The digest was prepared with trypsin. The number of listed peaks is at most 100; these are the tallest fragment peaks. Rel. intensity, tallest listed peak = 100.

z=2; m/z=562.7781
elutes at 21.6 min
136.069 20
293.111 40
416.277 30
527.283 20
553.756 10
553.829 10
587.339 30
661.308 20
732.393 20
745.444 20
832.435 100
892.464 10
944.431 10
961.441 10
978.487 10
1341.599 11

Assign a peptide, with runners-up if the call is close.
#1 YESGTGNLGVK [0.99]

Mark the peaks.
416.277 [y(4)] | 587.339 [y(6)] | 745.444 [y(8)] | 832.435 [y(9)] | 293.111 [b(2)] | 978.487 [b(10)] | 944.431 [y(10)-NH3] | 961.441 [b(10)-NH3] | 136.069 [a(1)] | 553.756 [p-H2O 2+]

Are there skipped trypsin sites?
There are none.

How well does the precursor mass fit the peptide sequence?
The theoretical m/z is 562.7828, which gives an error of -8.3 ppm.

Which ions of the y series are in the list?
y4, y6, y8 and y9.

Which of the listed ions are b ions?
b2 and b10.